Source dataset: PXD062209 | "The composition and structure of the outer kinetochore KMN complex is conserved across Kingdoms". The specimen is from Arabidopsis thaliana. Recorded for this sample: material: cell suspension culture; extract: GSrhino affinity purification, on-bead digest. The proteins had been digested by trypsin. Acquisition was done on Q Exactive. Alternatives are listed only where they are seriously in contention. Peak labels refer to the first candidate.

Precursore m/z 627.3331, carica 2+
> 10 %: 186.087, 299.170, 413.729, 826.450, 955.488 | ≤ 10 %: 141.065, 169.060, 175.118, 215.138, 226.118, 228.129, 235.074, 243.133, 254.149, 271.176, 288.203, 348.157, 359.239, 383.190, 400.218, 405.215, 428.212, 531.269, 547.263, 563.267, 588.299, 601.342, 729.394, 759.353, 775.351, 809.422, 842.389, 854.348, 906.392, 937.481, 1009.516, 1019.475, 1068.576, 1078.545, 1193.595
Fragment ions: 169.060 b2-NH3; 175.118 y1; 186.087 b2; 215.138 int LE-CO; 226.118 int PQ; 243.133 int LE; 271.176 a3; 288.203 y2; 299.170 b3; 359.239 y3; 400.218 a4; 405.215 y7-NH3++; 413.729 y7++; 428.212 b4; 601.342 y5; 729.394 y6; 809.422 y7-NH3; 826.450 y7; 937.481 y8-H2O; 955.488 y8; 1068.576 y9
Assignment: ANLEPQNQALR - high
Modified residues: none | Elemental formula: C52H88N18O18 | Precursor mass error: -0.6 ppm | Intensity explained: 82% | Backbone bonds with an ion: 8 of 10 | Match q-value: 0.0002 | Measured neutral mass: 1252.652 Da | Residues whose order the peaks leave open: A1-N2, N7-Q8